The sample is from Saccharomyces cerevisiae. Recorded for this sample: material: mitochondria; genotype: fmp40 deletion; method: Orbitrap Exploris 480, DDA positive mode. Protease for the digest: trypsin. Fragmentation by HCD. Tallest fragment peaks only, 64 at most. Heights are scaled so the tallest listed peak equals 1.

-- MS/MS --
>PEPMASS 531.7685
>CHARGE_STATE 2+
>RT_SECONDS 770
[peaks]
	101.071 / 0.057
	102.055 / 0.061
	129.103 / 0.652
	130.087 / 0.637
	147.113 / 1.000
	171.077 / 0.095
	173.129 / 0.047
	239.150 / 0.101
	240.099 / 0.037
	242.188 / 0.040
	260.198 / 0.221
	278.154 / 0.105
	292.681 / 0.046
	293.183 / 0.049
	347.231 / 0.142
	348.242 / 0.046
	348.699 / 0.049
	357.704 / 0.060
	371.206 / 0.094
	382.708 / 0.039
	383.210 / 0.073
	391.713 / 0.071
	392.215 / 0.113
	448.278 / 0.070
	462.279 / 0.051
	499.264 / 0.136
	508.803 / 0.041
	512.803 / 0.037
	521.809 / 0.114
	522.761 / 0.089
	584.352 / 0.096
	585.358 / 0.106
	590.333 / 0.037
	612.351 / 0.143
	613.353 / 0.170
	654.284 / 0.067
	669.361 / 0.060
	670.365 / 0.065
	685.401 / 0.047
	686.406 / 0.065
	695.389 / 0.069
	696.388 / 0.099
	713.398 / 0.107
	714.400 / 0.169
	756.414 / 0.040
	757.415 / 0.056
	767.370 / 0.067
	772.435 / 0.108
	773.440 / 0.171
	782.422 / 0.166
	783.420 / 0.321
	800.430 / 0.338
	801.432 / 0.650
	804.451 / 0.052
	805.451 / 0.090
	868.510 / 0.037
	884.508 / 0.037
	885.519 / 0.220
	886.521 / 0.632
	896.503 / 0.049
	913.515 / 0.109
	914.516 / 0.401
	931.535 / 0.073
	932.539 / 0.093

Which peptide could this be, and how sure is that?
QSEQQALMK
Assignment confidence: high

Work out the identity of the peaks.
a1	101.071
Imm-E	102.055
y1-H2O	129.103
y1-NH3	130.087
y1	147.113
y2	278.154
y4	462.279
precursor-H2O^2	522.761
y5	590.333
b6-H2O	654.284
b7-H2O	767.370

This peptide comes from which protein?
Assembly factor CBP4 (CBP4, P37267), residues 57 to 65.

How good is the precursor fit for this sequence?
The computed m/z is 531.7660; the error is therefore +4.6 ppm.

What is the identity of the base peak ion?
m/z 147.113, ion y1, the last residue (K), charge 1+.

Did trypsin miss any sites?
No.